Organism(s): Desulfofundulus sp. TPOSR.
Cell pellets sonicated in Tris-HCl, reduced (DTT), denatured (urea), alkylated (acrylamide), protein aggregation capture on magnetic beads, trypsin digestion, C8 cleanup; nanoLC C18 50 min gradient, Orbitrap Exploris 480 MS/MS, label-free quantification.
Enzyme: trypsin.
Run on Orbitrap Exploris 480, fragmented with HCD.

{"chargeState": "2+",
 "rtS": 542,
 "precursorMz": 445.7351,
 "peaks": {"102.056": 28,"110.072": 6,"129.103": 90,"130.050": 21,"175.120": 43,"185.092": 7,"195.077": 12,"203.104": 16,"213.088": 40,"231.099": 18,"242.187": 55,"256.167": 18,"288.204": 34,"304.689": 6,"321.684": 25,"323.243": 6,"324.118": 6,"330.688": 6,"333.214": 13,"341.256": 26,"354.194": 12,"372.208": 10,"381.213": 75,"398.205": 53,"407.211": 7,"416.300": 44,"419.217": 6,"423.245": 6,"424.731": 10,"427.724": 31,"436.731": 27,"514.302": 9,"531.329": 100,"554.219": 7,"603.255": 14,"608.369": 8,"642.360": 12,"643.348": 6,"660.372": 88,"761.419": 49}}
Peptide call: [+42.0106]-STEDKIR
Reliability: 0.99
Alternative assignments: none close
PTMs: acetylation on the N-terminus
Formula: C36H63N11O15
Monoisotopic mass: 889.4505 Da
Precursor error: +5.8 ppm
Intensity explained: 67%
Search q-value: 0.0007
Precursor neutral mass: 889.456 Da
Order taken from the database: none
Assignments:
m/z 102.056: a1
m/z 130.050: b1
m/z 175.120: y1
m/z 203.104: a2
m/z 213.088: b2-H2O
m/z 231.099: b2
m/z 242.187: internal-KI
m/z 288.204: y2
m/z 321.684: y5-H2O++
m/z 330.688: y5++
m/z 372.208: y6-H2O++
m/z 381.213: y6++
m/z 416.300: y3
m/z 436.731: parent-H2O++
m/z 514.302: y4-NH3
m/z 531.329: y4
m/z 642.360: y5-H2O
m/z 643.348: y5-NH3
m/z 660.372: y5
m/z 761.419: y6